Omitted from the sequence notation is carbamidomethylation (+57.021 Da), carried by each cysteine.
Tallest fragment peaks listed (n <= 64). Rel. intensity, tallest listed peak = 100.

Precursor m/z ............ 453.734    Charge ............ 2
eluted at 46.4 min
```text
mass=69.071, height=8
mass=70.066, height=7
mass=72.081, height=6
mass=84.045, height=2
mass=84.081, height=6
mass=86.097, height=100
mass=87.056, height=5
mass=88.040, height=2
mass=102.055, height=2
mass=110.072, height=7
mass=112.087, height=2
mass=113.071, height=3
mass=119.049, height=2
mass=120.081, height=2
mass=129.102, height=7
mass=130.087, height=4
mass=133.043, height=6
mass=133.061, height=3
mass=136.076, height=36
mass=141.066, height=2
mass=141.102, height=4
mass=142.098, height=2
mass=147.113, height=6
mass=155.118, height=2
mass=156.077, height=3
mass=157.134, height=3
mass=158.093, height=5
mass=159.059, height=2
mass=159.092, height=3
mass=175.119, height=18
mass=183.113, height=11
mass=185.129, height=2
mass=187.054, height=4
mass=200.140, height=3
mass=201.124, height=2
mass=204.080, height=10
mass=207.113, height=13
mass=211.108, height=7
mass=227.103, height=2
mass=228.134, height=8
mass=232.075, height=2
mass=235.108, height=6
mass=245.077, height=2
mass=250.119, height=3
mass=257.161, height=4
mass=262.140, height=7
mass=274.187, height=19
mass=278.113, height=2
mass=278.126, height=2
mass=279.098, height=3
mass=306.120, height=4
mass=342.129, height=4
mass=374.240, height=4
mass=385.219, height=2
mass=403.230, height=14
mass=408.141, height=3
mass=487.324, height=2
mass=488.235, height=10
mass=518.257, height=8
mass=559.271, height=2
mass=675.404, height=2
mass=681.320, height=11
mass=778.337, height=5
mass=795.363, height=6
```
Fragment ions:
m/z 147.11: y1 +K
m/z 262.14: y2 +D
m/z 488.24: y4 +PE
m/z 559.27: y5 +A
m/z 235.11: b2 +YA
m/z 129.10: y1-18
m/z 130.09: y1-17
m/z 207.11: a2
m/z 157.13: internal AL-28
m/z 185.13: internal AL
m/z 227.10: internal PE
m/z 245.08: internal ED
m/z 342.13: internal PED
m/z 70.07: immonium P
m/z 84.05: immonium E-18
m/z 84.08: immonium K-17
m/z 86.10: immonium L/I
m/z 88.04: immonium D
m/z 102.06: immonium E
m/z 136.08: immonium Y
What it could be:
1. YALAPEDK 0.70

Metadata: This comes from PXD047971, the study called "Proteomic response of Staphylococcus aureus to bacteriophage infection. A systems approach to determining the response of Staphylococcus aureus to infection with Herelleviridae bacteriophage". The sample was prepared from Staphylococcus aureus. The sample: strain: SA191REV (sequence type 239); material: cells; medium: LB. Digested with trypsin. Instrument used: Q Exactive HF.